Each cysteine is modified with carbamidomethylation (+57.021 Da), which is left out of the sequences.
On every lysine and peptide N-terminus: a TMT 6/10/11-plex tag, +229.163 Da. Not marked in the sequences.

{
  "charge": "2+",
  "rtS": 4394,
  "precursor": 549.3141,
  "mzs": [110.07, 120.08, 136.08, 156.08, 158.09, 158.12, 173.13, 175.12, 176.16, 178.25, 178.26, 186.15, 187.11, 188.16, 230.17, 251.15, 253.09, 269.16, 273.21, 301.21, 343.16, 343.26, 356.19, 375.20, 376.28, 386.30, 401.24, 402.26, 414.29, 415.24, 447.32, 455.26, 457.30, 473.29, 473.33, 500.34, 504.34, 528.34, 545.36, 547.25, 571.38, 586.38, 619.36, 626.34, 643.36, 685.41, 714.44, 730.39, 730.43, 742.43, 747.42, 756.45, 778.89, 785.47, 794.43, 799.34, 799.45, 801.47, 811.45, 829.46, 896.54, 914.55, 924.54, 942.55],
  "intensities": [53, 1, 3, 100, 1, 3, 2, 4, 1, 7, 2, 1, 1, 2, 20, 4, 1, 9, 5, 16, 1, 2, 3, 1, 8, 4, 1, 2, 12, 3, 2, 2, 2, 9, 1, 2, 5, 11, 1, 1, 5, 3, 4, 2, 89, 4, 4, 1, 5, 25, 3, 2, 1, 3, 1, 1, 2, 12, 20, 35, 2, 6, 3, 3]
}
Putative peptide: ALNDVSLH
Match confidence: confident, 99%
PTMs: only the fixed ones
Formula: C45[13C]4H81N12[15N]O15
Calculated monoisotopic mass: 1096.6080 Da
Cleavages seen: 7 of 7
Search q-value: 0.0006
Peptide ends: one end was not made by the enzyme
Explained peaks: 156.08 y1+ +H | 269.16 y2+ +L | 356.19 y3+ +S | 455.26 y4+ +V | 301.21 b1+ +A | 414.29 b2+ +L | 528.34 b3+ +N | 643.36 b4+ +D | 742.43 b5+ +V | 829.46 b6+ +S | 942.55 b7+ +L | 251.15 y2-H2O+ | 626.34 b4-NH3+ | 811.45 b6-H2O+ | 924.54 b7-H2O+ | 273.21 a1+ | 386.30 a2+ | 500.34 a3+ | 714.44 a5+ | 801.47 a6+ | 914.55 a7+ | 187.11 VS internal | 343.16 LND internal | 110.07 immonium H | 230.17 cleaved tag

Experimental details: Species: Desulfitobacterium hafniense DCB-2. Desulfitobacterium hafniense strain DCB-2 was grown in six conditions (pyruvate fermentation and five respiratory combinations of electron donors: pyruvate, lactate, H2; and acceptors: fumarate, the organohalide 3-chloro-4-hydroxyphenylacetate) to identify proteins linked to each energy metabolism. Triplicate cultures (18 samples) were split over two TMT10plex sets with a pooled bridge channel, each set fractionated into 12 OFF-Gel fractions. The sample: strain: DCB-2; material: cells; extract: OFF-Gel peptide fraction; fraction: 03. Digestion was done with trypsin. Precursors were fragmented using HCD; instrument: Orbitrap Fusion Lumos.